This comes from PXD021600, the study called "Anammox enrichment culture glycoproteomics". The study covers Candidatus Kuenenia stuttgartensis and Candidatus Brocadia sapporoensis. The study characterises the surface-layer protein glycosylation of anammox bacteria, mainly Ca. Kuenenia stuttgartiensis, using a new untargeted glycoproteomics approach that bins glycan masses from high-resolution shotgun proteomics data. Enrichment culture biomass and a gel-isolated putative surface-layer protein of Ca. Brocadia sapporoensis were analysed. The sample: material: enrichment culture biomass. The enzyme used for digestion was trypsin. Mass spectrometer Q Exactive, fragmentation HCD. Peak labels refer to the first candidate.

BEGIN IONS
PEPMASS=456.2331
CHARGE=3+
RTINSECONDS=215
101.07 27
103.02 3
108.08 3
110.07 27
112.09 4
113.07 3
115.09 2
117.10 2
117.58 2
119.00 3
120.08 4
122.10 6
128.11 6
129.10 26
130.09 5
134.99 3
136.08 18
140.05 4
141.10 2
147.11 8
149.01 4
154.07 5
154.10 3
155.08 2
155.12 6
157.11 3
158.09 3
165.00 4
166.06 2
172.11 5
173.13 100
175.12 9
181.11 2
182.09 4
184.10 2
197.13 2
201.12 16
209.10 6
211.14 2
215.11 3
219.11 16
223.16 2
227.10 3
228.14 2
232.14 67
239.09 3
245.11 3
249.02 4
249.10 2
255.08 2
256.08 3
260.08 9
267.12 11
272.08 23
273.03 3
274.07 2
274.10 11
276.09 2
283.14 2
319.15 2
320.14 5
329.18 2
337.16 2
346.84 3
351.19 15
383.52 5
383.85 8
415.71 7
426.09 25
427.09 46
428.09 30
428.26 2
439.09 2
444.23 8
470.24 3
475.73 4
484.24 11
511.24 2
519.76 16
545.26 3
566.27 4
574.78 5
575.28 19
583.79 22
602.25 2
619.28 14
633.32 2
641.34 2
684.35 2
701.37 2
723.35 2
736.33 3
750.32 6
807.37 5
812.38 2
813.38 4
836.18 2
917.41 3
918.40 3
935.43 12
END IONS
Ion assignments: 101.07 = imm. Q | 110.07 = imm. H | 112.09 = imm. R-NH3 | 157.11 = y1-H2O | 158.09 = y1-NH3 | 173.13 = a2 | 175.12 = y1 | 181.11 = AH-CO internal | 201.12 = b2 | 209.10 = AH internal | 215.11 = y2-NH3 | 228.14 = VQ internal | 232.14 = y2 | 329.18 = b3 | 337.16 = QAH internal | 346.84 = y9(3+) | 351.19 = y6(2+) | 415.71 = y7(2+) | 444.23 = y4 | 470.24 = TRPD internal | 475.73 = y8-NH3(2+) | 484.24 = y8(2+) | 511.24 = y9-NH3(2+) | 519.76 = y9(2+) | 574.78 = y10-H2O(2+) | 575.28 = y10-NH3(2+) | 583.79 = y10(2+) | 633.32 = y11(2+) | 684.35 = y6-NH3 | 701.37 = y6 | 813.38 = y7-NH3
Candidate sequences: {"TVQAHETRPDGR": "99%"}
PTMs: none; Formula: C55H91N21O20; Monoisotopic mass: 1365.6749 Da; Explained intensity: 48%; Backbone bonds with an ion: 9 of 11; Protein match: Nitrite oxidoreductase subunit A (narG, Q1PZD8); Protein positions: 1029-1040; Observed mass: 1365.677 Da; Residues whose order the peaks leave open: T7-R8, P9-D10